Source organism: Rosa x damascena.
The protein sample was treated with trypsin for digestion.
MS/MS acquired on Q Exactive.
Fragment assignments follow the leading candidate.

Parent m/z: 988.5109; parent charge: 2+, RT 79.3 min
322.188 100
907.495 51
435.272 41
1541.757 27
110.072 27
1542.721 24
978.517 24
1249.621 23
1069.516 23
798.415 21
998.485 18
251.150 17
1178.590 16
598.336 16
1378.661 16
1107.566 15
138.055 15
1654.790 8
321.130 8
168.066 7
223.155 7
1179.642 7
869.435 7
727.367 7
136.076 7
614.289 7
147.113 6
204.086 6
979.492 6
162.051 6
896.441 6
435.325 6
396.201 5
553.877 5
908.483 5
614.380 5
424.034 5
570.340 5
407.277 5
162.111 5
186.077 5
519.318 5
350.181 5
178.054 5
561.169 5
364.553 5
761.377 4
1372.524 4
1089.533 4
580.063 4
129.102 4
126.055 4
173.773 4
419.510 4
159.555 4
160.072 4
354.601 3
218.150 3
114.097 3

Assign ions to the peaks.
| m/z | ion |
|---|---|
| 110.072 | immonium H |
| 129.102 | y1-18 |
| 136.076 | immonium Y |
| 147.113 | y1 |
| 218.150 | y2 |
| 223.155 | internal HL-28 |
| 251.150 | internal HL |
| 322.188 | b3 |
| 407.277 | a4 |
| 435.272 | b4 |
| 519.318 | y5 |
| 570.340 | a5 |
| 598.336 | b5 |
| 727.367 | b6 |
| 798.415 | b7 |
| 869.435 | b8 |
| 896.441 | y16(2+) |
| 907.495 | y8 |
| 978.517 | y9 |
| 979.492 | precursor-18(2+) |
| 998.485 | b9 |
| 1069.516 | b10 |
| 1107.566 | y10 |
| 1178.590 | y11 |
| 1249.621 | y12 |
| 1378.661 | y13 |
| 1541.757 | y14 |

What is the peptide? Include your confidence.
LAHLYEAAEAPQYSTLAK [99%]

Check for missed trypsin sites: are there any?
None present.

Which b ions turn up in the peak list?
b3, b4, b5, b6, b7, b8, b9 and b10.

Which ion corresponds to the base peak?
The ion at m/z 322.188 is b3, corresponding to the first 3 residues (LAH), charge 1+.

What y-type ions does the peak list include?
y1, y2, y5, y8, y9, y10, y11, y12, y13, y14 and y16.